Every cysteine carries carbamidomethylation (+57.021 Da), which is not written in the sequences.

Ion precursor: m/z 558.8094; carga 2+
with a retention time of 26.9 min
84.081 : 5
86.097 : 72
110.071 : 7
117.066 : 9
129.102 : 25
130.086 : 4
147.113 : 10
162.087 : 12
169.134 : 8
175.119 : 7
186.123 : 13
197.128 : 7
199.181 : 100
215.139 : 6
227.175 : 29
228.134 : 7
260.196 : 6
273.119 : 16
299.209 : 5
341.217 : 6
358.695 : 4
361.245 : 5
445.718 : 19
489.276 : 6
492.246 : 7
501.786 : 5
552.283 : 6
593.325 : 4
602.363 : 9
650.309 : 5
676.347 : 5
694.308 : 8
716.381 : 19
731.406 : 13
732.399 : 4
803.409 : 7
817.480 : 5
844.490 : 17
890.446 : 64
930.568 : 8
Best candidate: LISSPEETLK (prob. 0.99)
Molecular formula: C49H85N11O18
Calculated monoisotopic mass: 1115.6074 Da
Share of listed intensity explained: 63%
Bond coverage: 6 of 9
Taxon: Psylliodes chrysocephalus
Observed mass: 1115.604 Da
Order not shown by the fragments: P5-E7
Annotation: 199.181 = a2, 86.097 = imm. L/I, 890.446 = y8, 227.175 = b2, 129.102 = y1-H2O, 716.381 = y6, 147.113 = y1, 197.128 = internal-TL-H2O, 803.409 = y7, 215.139 = internal-TL, 260.196 = y2, 84.081 = imm. K-NH3, 361.245 = y3, 358.695 = y6++, 130.086 = y1-NH3

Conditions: The analysed material came from Psylliodes chrysocephalus. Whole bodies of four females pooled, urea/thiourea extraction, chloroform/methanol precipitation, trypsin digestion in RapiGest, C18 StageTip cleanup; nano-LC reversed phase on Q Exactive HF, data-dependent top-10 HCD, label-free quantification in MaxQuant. Sample conditions: material: whole body, adult females (pool of 4). Protein cleavage by trypsin. MS2 fragmentation method: HCD.